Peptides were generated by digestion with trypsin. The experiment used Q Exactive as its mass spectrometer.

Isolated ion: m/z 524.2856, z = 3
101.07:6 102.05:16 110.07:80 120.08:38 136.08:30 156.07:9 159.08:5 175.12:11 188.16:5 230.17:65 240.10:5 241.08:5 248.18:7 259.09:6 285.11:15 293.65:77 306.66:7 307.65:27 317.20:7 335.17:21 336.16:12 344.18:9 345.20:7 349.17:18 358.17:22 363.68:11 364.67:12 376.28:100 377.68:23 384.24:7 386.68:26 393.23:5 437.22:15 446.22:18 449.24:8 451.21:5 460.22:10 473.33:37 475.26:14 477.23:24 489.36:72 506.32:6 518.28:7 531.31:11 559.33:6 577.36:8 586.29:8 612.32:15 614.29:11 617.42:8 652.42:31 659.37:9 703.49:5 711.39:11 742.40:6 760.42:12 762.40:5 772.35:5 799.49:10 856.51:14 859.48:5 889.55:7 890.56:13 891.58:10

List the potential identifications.
(+229.16)-SC(+57.02)HTGFYLK(+229.16) (very high)

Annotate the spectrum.
110.07: H immonium
120.08: F immonium
136.08: Y immonium
159.08: internal TG
230.17: tag ion
307.65: b3²⁺
317.20: b1
349.17: b4-H2O²⁺
358.17: b4²⁺
376.28: y1
377.68: b5-H2O²⁺
386.68: b5²⁺
449.24: a2
451.21: b6-H2O²⁺
460.22: b6²⁺
477.23: b2
489.36: y2
518.28: precursor-H2O³⁺
586.29: a3
614.29: b3
652.42: y3
772.35: b5
799.49: y4
856.51: y5

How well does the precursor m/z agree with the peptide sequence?
The error is -1.9 ppm, given a calculated m/z of 524.2866.

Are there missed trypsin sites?
Missed cleavages: none.

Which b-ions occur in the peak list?
b1, b2, b3, b4, b5 and b6.